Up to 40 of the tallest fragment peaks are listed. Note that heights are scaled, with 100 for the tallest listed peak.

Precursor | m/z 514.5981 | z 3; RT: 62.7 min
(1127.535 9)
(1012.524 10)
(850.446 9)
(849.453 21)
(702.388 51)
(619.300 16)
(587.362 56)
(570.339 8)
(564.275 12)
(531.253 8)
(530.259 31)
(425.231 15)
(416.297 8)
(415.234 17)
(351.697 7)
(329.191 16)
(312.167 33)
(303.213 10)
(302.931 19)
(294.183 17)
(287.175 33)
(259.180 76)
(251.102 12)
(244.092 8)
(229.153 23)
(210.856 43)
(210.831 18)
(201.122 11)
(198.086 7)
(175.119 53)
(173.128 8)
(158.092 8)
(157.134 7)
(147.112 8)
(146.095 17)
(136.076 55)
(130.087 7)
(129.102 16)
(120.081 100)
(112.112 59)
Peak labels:
120.08 F immonium
259.18 a2
587.36 y5
136.08 Y immonium
175.12 y1
702.39 y6
287.18 b2
530.26 b4
849.45 y7
415.23 b3
146.10 a1
294.18 y5^2
619.30 y10-18^2
425.23 y7^2
564.28 y9^2
1012.52 y8
303.21 y2
1127.54 y9
416.30 y3
244.09 internal QD
158.09 y1-17
570.34 y5-17
351.70 y6^2
Peptide: (+26.02)-FLQDYFDGNLKR
Est. probability: 0.90
Calculated mass: 1540.7674 Da
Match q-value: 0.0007
Source protein: Protein disulfide-isomerase A3 (PDIA3, P30101)
Location: 352-363
Order not shown by the fragments: F1-L2, G8-N9

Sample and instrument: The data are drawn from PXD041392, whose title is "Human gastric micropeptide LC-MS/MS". The origin of the sample is Homo sapiens. Experimental condition: extract: 3-10 kDa ultrafiltration fraction. Cleavage enzyme: trypsin. Instrument: Orbitrap Fusion Lumos (fragmentation by HCD).